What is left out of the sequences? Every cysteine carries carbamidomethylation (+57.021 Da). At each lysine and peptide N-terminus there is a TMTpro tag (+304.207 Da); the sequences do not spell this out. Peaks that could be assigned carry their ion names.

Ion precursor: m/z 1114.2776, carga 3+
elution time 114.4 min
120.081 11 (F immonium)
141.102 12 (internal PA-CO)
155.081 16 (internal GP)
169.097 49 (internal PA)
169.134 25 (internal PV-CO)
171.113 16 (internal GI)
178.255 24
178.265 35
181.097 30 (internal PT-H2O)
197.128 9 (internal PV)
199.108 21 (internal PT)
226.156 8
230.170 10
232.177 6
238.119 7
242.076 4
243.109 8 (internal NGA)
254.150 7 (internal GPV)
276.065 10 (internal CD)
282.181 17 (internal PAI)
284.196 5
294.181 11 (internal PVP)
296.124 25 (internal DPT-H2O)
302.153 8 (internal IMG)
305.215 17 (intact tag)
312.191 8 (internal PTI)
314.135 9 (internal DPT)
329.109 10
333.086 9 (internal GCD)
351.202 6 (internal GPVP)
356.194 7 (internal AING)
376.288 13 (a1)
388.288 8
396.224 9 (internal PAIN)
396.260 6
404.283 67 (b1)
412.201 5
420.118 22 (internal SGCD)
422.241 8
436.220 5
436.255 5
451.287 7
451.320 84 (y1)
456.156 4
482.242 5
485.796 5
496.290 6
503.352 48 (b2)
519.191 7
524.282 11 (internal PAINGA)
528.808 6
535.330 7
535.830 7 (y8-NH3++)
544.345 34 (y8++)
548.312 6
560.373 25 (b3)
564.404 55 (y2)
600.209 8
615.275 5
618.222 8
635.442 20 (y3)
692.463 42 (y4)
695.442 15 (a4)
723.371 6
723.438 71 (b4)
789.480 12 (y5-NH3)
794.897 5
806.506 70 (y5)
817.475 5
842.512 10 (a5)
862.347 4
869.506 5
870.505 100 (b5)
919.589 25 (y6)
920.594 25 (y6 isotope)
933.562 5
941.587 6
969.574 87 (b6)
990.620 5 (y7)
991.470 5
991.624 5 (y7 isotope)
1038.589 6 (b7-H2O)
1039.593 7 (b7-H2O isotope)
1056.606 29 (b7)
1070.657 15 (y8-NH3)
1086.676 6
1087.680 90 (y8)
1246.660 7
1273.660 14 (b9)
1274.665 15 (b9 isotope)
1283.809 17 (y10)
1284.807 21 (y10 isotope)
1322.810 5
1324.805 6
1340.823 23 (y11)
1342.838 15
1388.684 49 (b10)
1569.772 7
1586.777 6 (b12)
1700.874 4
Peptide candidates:
1. VVGYFVSGCDPTIMGIGPVPAINGALK	high
Chemical formula: C140[13C]14H248N32[15N]4O41S2 | Theoretical neutral mass: 3339.8220 Da | Precursor error: -3.3 ppm | Explained intensity: 83% | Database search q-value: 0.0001 | Organism: Mus musculus | Residues the ladder does not order: G8-C9, P11-T12, I13-I16, P18-V19

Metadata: The origin of the sample is Mus musculus. Proteins were digested with trypsin. Spectra were acquired by HCD fragmentation; the instrument was Orbitrap Fusion Lumos.